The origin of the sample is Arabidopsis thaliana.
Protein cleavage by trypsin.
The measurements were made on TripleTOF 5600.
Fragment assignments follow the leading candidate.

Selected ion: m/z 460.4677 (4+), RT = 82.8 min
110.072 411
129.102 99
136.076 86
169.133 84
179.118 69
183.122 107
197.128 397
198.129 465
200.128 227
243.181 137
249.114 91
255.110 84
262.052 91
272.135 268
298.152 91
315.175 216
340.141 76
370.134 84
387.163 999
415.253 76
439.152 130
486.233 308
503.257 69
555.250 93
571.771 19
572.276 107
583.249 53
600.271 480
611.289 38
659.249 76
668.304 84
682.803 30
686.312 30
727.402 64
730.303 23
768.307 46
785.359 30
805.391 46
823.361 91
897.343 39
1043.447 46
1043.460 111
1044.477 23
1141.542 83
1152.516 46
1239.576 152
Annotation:
| m/z | ion |
|---|---|
| 686.312 | y6 |
| 823.361 | y7 +H |
| 1043.460 | y9 +GY |
| 571.771 | y10++ +V |
| 1239.576 | y11 +P |
| 272.135 | b2 +RD |
| 387.163 | b3 +D |
| 486.233 | b4 +V |
| 600.271 | b5 +N |
| 129.102 | y1-H2O |
| 668.304 | y6-H2O |
| 611.289 | y11-H2O++ |
| 255.110 | b2-NH3 |
| 370.134 | b3-NH3 |
| 583.249 | b5-NH3 |
| 572.276 | a5 |
| 169.133 | int. PV-CO |
| 197.128 | int. PV |
| 110.072 | imm. H |
| 136.076 | imm. Y |
ID: RDDVNPVGYHDGEHTK
Posterior probability: 99%
Modified residues: none | Chemical formula: C77H115N25O28 | Calculated mass: 1837.8343 Da | Precursor error: +4.0 ppm | Explained intensity: 62% | Bonds covered: 8 of 15 | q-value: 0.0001 | Order not shown by the fragments: R1-D2, G8-Y9, D11-K16